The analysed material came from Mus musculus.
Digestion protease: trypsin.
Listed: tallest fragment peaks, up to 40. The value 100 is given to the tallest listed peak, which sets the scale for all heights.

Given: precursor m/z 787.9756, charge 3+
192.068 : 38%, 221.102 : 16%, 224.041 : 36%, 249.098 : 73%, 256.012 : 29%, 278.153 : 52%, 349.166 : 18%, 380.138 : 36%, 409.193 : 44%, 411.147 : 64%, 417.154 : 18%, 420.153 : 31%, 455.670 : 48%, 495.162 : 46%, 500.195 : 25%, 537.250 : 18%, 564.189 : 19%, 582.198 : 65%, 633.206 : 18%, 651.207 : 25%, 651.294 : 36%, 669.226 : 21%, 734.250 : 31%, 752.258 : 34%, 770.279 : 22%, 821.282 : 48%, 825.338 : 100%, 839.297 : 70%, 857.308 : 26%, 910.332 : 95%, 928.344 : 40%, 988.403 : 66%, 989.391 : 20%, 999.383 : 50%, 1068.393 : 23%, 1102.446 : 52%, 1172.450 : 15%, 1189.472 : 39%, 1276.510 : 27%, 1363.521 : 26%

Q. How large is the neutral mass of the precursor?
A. First m/z − 1.00728, then × 3: 2360.905 Da.

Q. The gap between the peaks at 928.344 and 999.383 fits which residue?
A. The peaks are 71.039 apart, matching alanine (A) with residue mass 71.037.

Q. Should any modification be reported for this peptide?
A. Yes, the peptide is modified: cyclisation to pyroglutamate on the N-terminus and propionamide on C16.

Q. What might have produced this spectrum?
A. (pyro)-QHMDSSTSAASSSNYC(pam)NQMMK (confidence 99%)

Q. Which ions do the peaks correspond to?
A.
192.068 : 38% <?>, 221.102 : 16% <a2>, 224.041 : 36% <?>, 249.098 : 73% <b2>, 256.012 : 29% <?>, 278.153 : 52% <y2>, 349.166 : 18% <?>, 380.138 : 36% <b3>, 409.193 : 44% <y3>, 411.147 : 64% <?>, 417.154 : 18% <C(pam)NQ internal>, 420.153 : 31% <b8-H2O 2+>, 455.670 : 48% <b9-H2O 2+>, 495.162 : 46% <b4>, 500.195 : 25% <b10 2+>, 537.250 : 18% <y4>, 564.189 : 19% <b5-H2O>, 582.198 : 65% <b5>, 633.206 : 18% <?>, 651.207 : 25% <?>, 651.294 : 36% <y5>, 669.226 : 21% <b6>, 734.250 : 31% <?>, 752.258 : 34% <b7-H2O>, 770.279 : 22% <b7>, 821.282 : 48% <?>, 825.338 : 100% <y6>, 839.297 : 70% <b8-H2O>, 857.308 : 26% <b8>, 910.332 : 95% <b9-H2O>, 928.344 : 40% <b9>, 988.403 : 66% <y7>, 989.391 : 20% <?>, 999.383 : 50% <b10>, 1068.393 : 23% <?>, 1102.446 : 52% <y8>, 1172.450 : 15% <y9-NH3>, 1189.472 : 39% <y9>, 1276.510 : 27% <y10>, 1363.521 : 26% <?>

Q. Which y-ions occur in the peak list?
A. y2, y3, y4, y5, y6, y7, y8, y9 and y10.

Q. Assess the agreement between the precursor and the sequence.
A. Compared with the calculated m/z (787.9783), the error amounts to -3.4 ppm.

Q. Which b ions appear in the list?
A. b2, b3, b4, b5, b6, b7, b8, b9 and b10.